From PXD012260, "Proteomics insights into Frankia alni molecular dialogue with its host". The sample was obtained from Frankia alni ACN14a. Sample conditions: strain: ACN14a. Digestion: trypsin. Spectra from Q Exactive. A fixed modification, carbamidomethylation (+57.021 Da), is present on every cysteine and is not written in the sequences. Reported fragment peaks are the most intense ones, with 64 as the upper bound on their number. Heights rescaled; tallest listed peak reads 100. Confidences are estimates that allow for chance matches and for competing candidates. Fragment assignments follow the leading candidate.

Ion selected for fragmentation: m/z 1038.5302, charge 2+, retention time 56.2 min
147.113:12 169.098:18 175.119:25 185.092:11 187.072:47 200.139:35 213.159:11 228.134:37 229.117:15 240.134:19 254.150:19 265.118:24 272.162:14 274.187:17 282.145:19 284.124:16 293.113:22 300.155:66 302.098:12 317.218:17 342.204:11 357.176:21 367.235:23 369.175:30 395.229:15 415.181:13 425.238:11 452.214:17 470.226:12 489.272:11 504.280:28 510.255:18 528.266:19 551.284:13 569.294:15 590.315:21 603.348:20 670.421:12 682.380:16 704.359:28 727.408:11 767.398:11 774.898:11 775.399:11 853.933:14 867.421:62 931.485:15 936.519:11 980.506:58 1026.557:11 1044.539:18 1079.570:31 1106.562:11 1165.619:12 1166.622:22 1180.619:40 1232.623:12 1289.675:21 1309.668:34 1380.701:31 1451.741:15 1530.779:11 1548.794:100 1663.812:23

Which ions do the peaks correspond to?
- 147.11: y1 +K
- 317.22: y3 +GL
- 489.27: y5 +GD
- 590.32: y6 +T
- 704.36: y7 +N
- 867.42: y8 +Y
- 980.51: y9 +I
- 1079.57: y10 +V
- 1180.62: y11 +T
- 1309.67: y12 +E
- 1380.70: y13 +A
- 1451.74: y14 +A
- 1548.79: y15 +P
- 774.90: y15^2+
- 1663.81: y16 +D
- 187.07: b2 +EG
- 300.16: b3 +L
- 528.27: b5 +LD
- 767.40: b8 +PAA
- 1530.78: y15-18
- 282.15: b3-18
- 395.23: b4-18
- 510.26: b5-18
- 272.16: a3
- 169.10: internal-PA
- 213.16: internal-VI
- 229.12: internal-LD
- 240.13: internal-PAA
- 284.12: internal-DPA
- 342.20: internal-LLD
- 369.18: internal-PAAE
- 470.23: internal-PAAET
- 569.29: internal-PAAETV
- 775.40: y15^2+ isotope

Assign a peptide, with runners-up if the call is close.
{"EGLLDPAAETVIYNTGDGLK": "confident, 99%"}

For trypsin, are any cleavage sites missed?
There are none.

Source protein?
Threonine synthase (thrC-like, Q0RB65), residues 381 to 400.

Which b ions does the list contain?
b2, b3, b5 and b8.